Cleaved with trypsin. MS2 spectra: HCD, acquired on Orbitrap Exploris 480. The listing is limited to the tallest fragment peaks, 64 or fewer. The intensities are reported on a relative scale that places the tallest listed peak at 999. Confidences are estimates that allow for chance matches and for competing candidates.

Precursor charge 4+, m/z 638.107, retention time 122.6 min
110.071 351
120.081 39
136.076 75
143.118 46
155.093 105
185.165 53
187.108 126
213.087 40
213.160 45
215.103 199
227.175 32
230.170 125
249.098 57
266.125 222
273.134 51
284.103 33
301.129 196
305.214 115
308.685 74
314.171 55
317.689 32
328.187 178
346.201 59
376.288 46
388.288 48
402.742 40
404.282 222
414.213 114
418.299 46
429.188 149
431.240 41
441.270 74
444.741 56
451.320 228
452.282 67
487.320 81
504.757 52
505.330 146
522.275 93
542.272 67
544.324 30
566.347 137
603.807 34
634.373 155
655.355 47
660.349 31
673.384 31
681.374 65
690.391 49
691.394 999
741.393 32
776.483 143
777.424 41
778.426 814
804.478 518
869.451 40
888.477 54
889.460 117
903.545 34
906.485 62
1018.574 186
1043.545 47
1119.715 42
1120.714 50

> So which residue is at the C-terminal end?
Lysine (K)

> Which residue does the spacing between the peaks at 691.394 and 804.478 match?
The difference is 113.084, which corresponds to leucine or isoleucine (L/I), residue mass 113.084.

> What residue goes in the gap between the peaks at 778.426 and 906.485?
The residue mass of glutamine (Q) is 128.059, which matches the gap of 128.059.

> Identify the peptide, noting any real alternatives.
[+304.2071]-VTEGLVDVILYHQPDDK[+304.2071]
Estimated probability: 99%
Could also be: none

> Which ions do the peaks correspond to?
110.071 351 Imm-H
120.081 39 ?
136.076 75 Imm-Y
143.118 46 ?
155.093 105 ?
185.165 53 LV-CO internal
187.108 126 VD-CO internal
213.087 40 PD internal
213.160 45 LV internal
215.103 199 VD internal
227.175 32 IL internal
230.170 125 ?
249.098 57 ?
266.125 222 HQ internal
273.134 51 YH-CO internal
284.103 33 ?
301.129 196 YH internal
305.214 115 tag ion
308.685 74 ?
314.171 55 VDV internal
317.689 32 ?
328.187 178 LVD internal
346.201 59 ?
376.288 46 a1
388.288 48 ?
402.742 40 ?
404.282 222 b1
414.213 114 LYH internal
418.299 46 ?
429.188 149 YHQ internal
431.240 41 ?
441.270 74 DVIL internal
444.741 56 y5-H2O++
451.320 228 y1
452.282 67 ?
487.320 81 b2-H2O
504.757 52 ?
505.330 146 b2
522.275 93 y6++
542.272 67 LYHQ internal
544.324 30 ?
566.347 137 y2
603.807 34 y7++
634.373 155 b3
655.355 47 ?
660.349 31 y8++
673.384 31 b4-H2O
681.374 65 y3
690.391 49 ?
691.394 999 b4
741.393 32 ?
776.483 143 a5
777.424 41 ?
778.426 814 y4
804.478 518 b5
869.451 40 ?
888.477 54 y5-H2O
889.460 117 y5-NH3
903.545 34 b6
906.485 62 y5
1018.574 186 b7
1043.545 47 y6
1119.715 42 ?
1120.714 50 ?

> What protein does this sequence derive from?
Heterogeneous nuclear ribonucleoprotein R (HNRNPR, O43390), residues 269 to 285.

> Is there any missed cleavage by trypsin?
There are none.

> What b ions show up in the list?
b1, b2, b3, b4, b5, b6 and b7.